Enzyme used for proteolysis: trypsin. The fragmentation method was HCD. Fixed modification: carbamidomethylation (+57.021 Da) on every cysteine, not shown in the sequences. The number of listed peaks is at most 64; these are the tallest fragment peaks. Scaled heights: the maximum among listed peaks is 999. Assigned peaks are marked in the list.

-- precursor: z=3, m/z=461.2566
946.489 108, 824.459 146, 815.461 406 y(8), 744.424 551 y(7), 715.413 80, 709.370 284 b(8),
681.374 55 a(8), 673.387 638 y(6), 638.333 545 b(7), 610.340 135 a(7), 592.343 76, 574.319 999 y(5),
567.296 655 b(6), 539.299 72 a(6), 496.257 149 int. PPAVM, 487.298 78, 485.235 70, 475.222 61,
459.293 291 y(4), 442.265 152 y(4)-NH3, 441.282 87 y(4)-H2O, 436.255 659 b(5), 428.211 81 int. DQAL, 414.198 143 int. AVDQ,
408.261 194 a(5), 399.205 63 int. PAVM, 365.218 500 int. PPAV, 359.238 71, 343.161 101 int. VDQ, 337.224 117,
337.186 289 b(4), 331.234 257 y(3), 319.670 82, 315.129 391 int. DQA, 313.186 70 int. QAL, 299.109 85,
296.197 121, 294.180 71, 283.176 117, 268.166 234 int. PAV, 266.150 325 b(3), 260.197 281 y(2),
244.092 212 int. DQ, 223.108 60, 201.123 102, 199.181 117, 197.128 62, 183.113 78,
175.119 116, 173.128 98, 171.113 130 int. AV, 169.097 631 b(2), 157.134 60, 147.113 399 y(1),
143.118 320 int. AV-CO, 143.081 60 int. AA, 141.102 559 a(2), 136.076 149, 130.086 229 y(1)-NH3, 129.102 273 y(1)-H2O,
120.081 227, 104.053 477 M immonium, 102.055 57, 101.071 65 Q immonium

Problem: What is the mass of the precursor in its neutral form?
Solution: By the relation M = (m/z − 1.00728) × 3, M is 1380.748 Da.

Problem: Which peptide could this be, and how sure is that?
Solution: APPAVMAAVDQALK, fairly confident, 95%

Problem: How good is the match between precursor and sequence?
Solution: The deviation from the calculated m/z of 461.2551 is +3.2 ppm.

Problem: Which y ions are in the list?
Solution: y1, y2, y3, y4, y5, y6, y7 and y8.